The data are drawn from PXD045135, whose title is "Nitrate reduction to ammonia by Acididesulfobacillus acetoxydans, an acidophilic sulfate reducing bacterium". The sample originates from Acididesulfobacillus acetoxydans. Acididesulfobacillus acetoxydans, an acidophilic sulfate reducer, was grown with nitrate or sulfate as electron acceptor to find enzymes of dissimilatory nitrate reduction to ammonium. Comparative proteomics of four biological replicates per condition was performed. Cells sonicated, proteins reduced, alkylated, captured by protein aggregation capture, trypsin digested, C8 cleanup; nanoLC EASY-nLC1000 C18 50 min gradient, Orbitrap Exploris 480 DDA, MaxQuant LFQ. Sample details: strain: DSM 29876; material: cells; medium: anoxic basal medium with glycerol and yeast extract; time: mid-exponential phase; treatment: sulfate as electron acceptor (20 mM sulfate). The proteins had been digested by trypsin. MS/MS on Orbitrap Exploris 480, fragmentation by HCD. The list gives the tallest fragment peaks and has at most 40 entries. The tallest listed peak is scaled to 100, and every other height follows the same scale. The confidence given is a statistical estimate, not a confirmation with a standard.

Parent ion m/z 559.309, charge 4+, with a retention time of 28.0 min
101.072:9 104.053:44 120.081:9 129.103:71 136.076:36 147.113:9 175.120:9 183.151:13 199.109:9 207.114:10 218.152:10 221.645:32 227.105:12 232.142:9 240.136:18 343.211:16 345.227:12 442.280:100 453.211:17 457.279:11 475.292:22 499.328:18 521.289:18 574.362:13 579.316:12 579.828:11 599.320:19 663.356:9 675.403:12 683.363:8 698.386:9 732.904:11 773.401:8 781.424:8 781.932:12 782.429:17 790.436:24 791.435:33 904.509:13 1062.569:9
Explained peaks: 175.120 y1 +R | 232.142 y2 +G | 345.227 y3 +I | 442.280 y4 +P | 221.645 y4++ | 683.363 y19+++ | 453.211 b4 | 227.105 b4++ | 663.356 b6 +PL | 1062.569 b10 | 781.932 b15++ | 773.401 b7-H2O | 101.072 Q immonium | 104.053 M immonium | 782.429 b15++ M+1
ID: SVHEPLQTGLKSIDGMVPIGR
Conf.: 0.90
Alternatives: none close
Modifications: none
Molecular formula: C97H164N28O30S
Matched intensity: 41%
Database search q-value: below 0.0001
Protein: ATP synthase subunit alpha (atpA, A0A8S0W1Q7)
Species: Acididesulfobacillus acetoxydans
Precursor neutral mass: 2233.207 Da
Order not shown by the fragments: S1-V2, H3-E4, P5-L6, Q7-L10, K11-G15, M16-V17